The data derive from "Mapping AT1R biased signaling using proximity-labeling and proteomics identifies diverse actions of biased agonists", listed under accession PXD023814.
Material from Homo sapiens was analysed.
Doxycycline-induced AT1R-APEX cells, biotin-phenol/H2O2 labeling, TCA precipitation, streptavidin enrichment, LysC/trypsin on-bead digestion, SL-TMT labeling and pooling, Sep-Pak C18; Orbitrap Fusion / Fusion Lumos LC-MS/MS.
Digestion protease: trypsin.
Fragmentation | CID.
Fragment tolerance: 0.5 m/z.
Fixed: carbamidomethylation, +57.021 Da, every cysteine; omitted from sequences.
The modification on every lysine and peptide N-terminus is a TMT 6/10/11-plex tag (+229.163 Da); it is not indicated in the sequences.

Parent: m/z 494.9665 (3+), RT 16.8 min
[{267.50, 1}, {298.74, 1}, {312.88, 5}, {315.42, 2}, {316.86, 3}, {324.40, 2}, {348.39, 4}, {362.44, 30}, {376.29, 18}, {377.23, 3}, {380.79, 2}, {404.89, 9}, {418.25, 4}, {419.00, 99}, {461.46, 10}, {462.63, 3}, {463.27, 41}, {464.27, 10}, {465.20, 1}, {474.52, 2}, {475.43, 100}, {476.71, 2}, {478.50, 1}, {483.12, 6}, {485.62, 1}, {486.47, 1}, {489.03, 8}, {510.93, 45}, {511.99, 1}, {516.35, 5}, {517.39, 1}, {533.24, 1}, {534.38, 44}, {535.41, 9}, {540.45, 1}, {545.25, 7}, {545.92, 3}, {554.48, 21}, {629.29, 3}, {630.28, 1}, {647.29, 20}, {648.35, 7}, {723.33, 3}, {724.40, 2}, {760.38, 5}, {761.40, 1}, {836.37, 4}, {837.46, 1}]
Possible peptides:
1. PHCVLLASK (prob. 0.99)
Modifications: only the fixed ones | Formula: C61[13C]8H117N15[15N]2O16S | Monoisotopic mass: 1481.8794 Da | Error: -1.2 ppm | Matched intensity: 86% | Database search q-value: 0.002 | Protein: Peripheral plasma membrane protein CASK (CASK, O14936) | Position in protein: 144-152 | Protein's organism: Homo sapiens | Residues the ladder does not order: P1-C3
Peak annotations:
- b3 2+, 312.88
- b4 2+, 362.44
- y1, 376.29
- y1 M+1, 377.23
- b5 2+, 419.00
- y2, 463.27
- b6 2+, 475.43
- prec-H2O 3+, 489.03
- b7 2+, 510.93
- y3-H2O, 516.35
- y3-H2O M+1, 517.39
- y3, 534.38
- y3 M+1, 535.41
- b8-H2O 2+, 545.25
- b8 2+, 554.48
- y4, 647.29
- y4 M+1, 648.35
- b4, 723.33
- b4 M+1, 724.40
- y5, 760.38
- y5 M+1, 761.40
- b5, 836.37
- b5 M+1, 837.46